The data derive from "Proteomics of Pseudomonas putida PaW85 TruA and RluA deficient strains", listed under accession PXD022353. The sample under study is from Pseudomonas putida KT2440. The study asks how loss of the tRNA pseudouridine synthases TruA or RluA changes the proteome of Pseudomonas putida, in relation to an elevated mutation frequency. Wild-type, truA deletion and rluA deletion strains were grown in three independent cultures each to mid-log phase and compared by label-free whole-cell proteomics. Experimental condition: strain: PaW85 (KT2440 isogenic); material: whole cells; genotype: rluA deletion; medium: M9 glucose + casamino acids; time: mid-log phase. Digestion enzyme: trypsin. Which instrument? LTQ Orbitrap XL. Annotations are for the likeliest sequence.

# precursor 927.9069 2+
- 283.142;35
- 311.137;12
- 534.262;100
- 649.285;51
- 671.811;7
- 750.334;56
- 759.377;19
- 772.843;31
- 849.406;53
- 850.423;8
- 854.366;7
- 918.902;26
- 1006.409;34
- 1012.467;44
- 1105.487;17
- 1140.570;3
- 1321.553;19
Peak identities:
534.262: y5
649.285: y6 +N[+0.9840]
750.334: y7 +T
849.406: y8 +V
1012.467: y9 +Y
1140.570: y10 +K
671.811: y12++ +SD
772.843: y14++ +SD
854.366: y15++ +Y
311.137: b2 +FY
1006.409: b8
1105.487: b9 +V
1321.553: b11 +TN[+0.9840]
283.142: a2
918.902: precursor-H2O++
Possible identities:
- FYSDSDKYVTN[+0.9840]GSTNR | 99%
Formula: C79H115N21O31
Theoretical neutral mass: 1853.8068 Da
Precursor mass error: -4.1 ppm
Share of listed intensity explained: 95%
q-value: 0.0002
Protein's organism: Pseudomonas putida
Observed mass: 1853.799 Da
Order not fixed by the main ion series: S3-D4, S5-D6, G12-R16